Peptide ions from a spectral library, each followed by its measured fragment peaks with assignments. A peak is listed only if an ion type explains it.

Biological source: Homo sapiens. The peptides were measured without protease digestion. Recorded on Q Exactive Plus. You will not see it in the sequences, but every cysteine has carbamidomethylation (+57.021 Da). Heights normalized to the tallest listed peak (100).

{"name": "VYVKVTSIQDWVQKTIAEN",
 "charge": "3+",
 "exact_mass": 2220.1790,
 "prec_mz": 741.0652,
 "Mz": [133.059, 136.077, 201.088, 235.143, 244.093, 257.162, 262.103, 263.138, 302.112, 333.140, 362.207, 490.305, 589.378, 660.355, 675.363, 690.427, 759.439, 777.444, 786.409, 803.420, 872.541, 890.538, 902.485, 1018.592, 1045.072, 1088.558, 1133.625, 1203.617, 1291.695, 1319.695, 1418.764, 1546.843, 1775.969, 1871.022, 1889.051, 1960.096],
 "intensity": [51, 22, 20, 32, 75, 15, 26, 52, 18, 31, 27, 17, 36, 14, 37, 33, 18, 19, 42, 100, 18, 56, 41, 36, 39, 17, 57, 29, 26, 19, 30, 19, 45, 21, 39, 61],
 "label": ["y1", "immonium Y", "int AE", "a2", "y2-H2O", "int QK", "y2", "b2", "int DW", "y3", "b3", "b4", "b5", "b11++", "y6", "b6", "b7-H2O", "b7", "y7-NH3", "y7", "b8-H2O", "b8", "y8", "b9", "b18++", "y9", "b10", "y10", "a11", "b11", "b12", "b13", "b15", "b16-H2O", "b16", "b17"]}
Conf.: 99%

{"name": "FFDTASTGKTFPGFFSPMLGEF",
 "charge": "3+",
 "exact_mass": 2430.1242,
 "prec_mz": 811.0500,
 "Mz": [120.079, 166.086, 187.071, 267.148, 277.114, 295.148, 300.157, 302.152, 334.135, 342.186, 352.145, 410.174, 511.219, 528.248, 564.255, 582.255, 693.326, 752.325, 762.361, 780.361, 826.399, 909.430, 918.436, 983.975, 1056.500, 1069.014, 1185.549, 1203.555, 1210.567, 1228.586, 1476.726, 1504.718, 1720.801, 1738.822, 2061.999, 2079.998, 2266.039],
 "intensity": [100, 62, 28, 47, 43, 17, 20, 15, 14, 29, 18, 25, 15, 27, 13, 18, 27, 17, 16, 20, 14, 26, 19, 17, 27, 20, 20, 26, 17, 19, 12, 14, 32, 29, 19, 33, 23],
 "label": ["immonium F", "y1", "int GE", "a2", "y2-H2O", "b2", "int LGE", "int FPG", "y3-H2O", "int PML", "y3", "b3", "b4", "int PMLGE", "b5-H2O", "b5", "y6", "b7-H2O", "y7-H2O", "y7", "b15++", "y8-H2O", "b17++", "b18++", "b10", "b20++", "b11-H2O", "b11", "y11-H2O", "y11", "a14", "b14", "b16-H2O", "b16", "b19-H2O", "b19", "b21"]}
Conf.: 99%

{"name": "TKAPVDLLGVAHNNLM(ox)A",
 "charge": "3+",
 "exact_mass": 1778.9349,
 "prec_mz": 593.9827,
 "Mz": [173.092, 230.148, 237.089, 283.177, 301.184, 312.153, 383.188, 419.753, 425.240, 437.187, 479.233, 612.333, 707.413, 708.385, 725.418, 786.368, 838.488, 895.514, 942.445, 1055.534, 1430.780, 1515.856, 1525.839, 1526.847, 1543.858, 1690.890],
 "intensity": [12, 22, 41, 13, 23, 17, 14, 6, 9, 10, 9, 24, 9, 11, 42, 6, 9, 18, 27, 6, 100, 14, 7, 8, 94, 14],
 "label": ["y2-CH4SO", "b2", "y2", "b3-H2O", "b3", "int PVD", "int APVD", "b8++", "int PVDL", "int AHNN", "int HNNL", "b6", "b7-H2O", "b7-NH3", "b7", "y7", "b8", "b9", "y9", "y10", "b14", "a15", "b15-H2O", "b15-NH3", "b15", "b16"]}
Conf.: 99%

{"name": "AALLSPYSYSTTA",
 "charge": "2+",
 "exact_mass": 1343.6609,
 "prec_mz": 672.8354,
 "Mz": [136.074, 143.080, 191.102, 256.164, 292.150, 330.142, 341.252, 348.152, 369.247, 411.259, 428.288, 438.277, 456.279, 511.215, 542.246, 598.248, 716.393, 785.418, 803.421, 889.391, 948.476, 966.483, 976.434, 1136.555, 1237.596],
 "intensity": [13, 9, 29, 100, 12, 19, 19, 29, 23, 8, 17, 11, 43, 18, 9, 20, 10, 8, 9, 65, 9, 10, 37, 23, 9],
 "label": ["immonium Y", "b2", "y2", "b3", "y3", "int SPY-H2O", "a4", "int SPY", "b4", "int LLSP", "a5", "b5-H2O", "b5", "int PYSY", "y5", "int PYSYS", "b7", "b8-H2O", "b8", "y8", "b9-H2O", "b9", "y9", "b11-H2O", "b12-H2O"]}
Conf.: 99%